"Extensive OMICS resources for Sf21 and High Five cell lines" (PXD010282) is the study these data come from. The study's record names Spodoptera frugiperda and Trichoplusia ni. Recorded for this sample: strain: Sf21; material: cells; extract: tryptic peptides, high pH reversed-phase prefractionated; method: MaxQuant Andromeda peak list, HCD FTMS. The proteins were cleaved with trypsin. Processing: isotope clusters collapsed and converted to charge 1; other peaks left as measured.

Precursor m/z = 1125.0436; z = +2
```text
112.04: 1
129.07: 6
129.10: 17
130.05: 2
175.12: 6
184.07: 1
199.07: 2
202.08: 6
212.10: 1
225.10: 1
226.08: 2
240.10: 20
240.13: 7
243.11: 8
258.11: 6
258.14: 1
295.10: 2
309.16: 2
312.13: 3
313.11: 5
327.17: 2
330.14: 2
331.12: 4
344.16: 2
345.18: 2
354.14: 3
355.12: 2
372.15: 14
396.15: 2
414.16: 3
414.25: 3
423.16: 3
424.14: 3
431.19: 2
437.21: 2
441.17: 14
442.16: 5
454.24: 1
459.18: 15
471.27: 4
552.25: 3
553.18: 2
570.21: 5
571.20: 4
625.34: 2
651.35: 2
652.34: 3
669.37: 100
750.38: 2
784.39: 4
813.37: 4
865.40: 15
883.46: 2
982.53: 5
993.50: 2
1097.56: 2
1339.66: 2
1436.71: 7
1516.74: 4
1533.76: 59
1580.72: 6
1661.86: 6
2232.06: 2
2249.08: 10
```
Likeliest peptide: [+42.0106]-SQNSEKPPNQDVVDPTGPAAR
How sure: 0.99
Mass error: +0.3 ppm; Share of listed intensity explained: 83%; Cleavages seen: 16 of 20; Source protein: Cyclin-dependent kinase 10 (LOC118272418, A0A9R0D8Z7); Residues: 2-22; Species: Spodoptera frugiperda; Neutral mass: 2248.073 Da; Order not fixed by the main ion series: N9-Q10, P15-T16, P18-A20
Peak identities: 130.05 b1 | 175.12 y1 | 184.07 int(NS-H2O) | 202.08 int(NS) | 212.10 int(PN) | 240.10 b2-H2O | 240.13 int(PAA) | 243.11 int(QN) | 258.11 b2 | 258.14 int(EK) | 309.16 int(PPN) | 312.13 int(QNS-H2O) | 313.11 int(NSE-H2O) | 327.17 int(TGPA) | 330.14 int(QNS) | 331.12 int(NSE) | 344.16 a3 | 345.18 int(SEK) | 354.14 b3-H2O | 355.12 b3-NH3 | 372.15 b3 | 414.25 y4 | 431.19 a4 | 437.21 int(PPNQ) | 441.17 b4-H2O | 454.24 y5-NH3 | 459.18 b4 | 471.27 y5 | 570.21 b5-H2O | 571.20 b5-NH3 | 652.34 y7-NH3 | 669.37 y7 | 784.39 y8 | 813.37 b7 | 883.46 y9 | 982.53 y10 | 1097.56 y11 | 1339.66 y13 | 1436.71 y14 | 1516.74 y15-NH3 | 1533.76 y15 | 1580.72 b14 | 1661.86 y16 | 2249.08 precursor